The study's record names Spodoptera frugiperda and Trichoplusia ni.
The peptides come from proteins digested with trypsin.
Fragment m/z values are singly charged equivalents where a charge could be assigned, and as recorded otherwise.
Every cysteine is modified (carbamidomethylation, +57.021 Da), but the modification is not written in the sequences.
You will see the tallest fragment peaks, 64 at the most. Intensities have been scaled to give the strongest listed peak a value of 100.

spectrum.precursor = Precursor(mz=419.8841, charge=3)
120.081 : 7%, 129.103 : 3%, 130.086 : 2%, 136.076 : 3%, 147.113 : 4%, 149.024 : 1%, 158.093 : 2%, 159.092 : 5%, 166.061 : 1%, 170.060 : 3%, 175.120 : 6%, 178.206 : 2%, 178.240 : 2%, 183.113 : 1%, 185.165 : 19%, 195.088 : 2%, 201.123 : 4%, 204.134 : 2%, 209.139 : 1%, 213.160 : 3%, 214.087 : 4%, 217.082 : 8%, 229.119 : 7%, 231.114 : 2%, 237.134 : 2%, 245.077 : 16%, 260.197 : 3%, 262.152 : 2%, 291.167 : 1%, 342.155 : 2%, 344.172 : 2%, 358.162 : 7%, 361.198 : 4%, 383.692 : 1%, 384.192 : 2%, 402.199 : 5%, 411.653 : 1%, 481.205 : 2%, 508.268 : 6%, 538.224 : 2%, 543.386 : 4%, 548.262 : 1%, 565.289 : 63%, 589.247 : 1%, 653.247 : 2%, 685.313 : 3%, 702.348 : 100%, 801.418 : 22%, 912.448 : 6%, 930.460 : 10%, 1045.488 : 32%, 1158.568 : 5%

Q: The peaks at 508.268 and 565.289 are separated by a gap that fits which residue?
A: The peaks are 57.021 apart, matching glycine (G) with residue mass 57.021.

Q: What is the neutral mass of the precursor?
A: M = (m/z − 1.00728) × 3 = 1256.630 Da.

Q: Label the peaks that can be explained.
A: 175.120 = y1; 361.198 = y2; 508.268 = y3; 565.289 = y4; 702.348 = y5; 801.418 = y6; 930.460 = y7; 1045.488 = y8; 1158.568 = y9; 213.160 = b2; 158.093 = y1-NH3; 344.172 = y2-NH3; 548.262 = y4-NH3; 912.448 = y7-H2O; 185.165 = a2; 195.088 = internal HG; 201.123 = internal ID-CO; 209.139 = internal VH-CO; 217.082 = internal DE-CO; 229.119 = internal ID; 237.134 = internal VH; 245.077 = internal DE; 342.155 = internal HGF; 358.162 = internal IDE; 481.205 = internal DEVH; 120.081 = imm. F; 159.092 = imm. W

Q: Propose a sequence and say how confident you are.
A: VIDEVHGFWR
ID confidence: almost certain, 99%

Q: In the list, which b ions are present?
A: b2.

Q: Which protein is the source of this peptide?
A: Inorganic pyrophosphatase (LOC113500459, A0A7E5W8Q6, Trichoplusia ni), residues 268 to 277.

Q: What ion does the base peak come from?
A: The peak at m/z 702.348 is assigned to y5, which represents the last 5 residues (HGFWR), charge 1+.